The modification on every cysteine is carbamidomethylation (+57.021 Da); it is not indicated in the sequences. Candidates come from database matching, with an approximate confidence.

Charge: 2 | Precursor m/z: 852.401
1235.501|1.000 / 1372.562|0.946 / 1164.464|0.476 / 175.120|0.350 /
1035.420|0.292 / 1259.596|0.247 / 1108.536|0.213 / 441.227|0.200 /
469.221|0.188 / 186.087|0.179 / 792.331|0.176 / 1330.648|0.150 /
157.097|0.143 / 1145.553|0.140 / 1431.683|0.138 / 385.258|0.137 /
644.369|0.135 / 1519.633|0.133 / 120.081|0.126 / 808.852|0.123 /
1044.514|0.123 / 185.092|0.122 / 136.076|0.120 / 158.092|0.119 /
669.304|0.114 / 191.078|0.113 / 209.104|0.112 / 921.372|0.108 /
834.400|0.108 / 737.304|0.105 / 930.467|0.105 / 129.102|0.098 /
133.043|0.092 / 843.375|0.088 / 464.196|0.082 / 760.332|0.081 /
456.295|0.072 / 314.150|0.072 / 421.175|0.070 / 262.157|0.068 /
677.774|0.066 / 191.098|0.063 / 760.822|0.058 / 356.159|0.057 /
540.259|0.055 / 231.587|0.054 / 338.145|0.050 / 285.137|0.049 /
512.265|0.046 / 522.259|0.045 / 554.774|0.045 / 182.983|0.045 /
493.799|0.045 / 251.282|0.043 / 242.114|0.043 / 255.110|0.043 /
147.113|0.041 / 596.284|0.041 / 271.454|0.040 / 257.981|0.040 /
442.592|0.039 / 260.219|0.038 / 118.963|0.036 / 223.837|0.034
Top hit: NASTANTNNGDSTAPLR (99%)
Mods: none
Molecular formula: C66H110N24O29
Bonds covered: 11 of 16
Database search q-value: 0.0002
Source protein: DNA-directed RNA polymerase subunit beta (rpoB, A0ABY3Z409)
Protein positions: 6-22
Protein's organism: Streptomyces rimosus
Neutral mass: 1702.787 Da
Residues the ladder does not order: N1-A2, N9-D11, S12-T13, P15-L16
Fragment assignments:
175.12  y1
385.26  y3
456.30  y4
644.37  y6
930.47  y9
1044.51  y10
1145.55  y11
1259.60  y12
1330.65  y13
1431.68  y14
186.09  b2
255.11  b3-H2O
356.16  b4-H2O
158.09  a2

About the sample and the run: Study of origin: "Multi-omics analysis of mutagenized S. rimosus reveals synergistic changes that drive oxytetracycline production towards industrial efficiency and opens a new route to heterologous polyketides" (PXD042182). The biological source of the sample is Streptomyces rimosus subsp. rimosus. Sample conditions: material: cells. Proteolytic enzyme: trypsin. The data come from Q Exactive HF. The software merged each recognised isotope cluster into one peak at charge 1.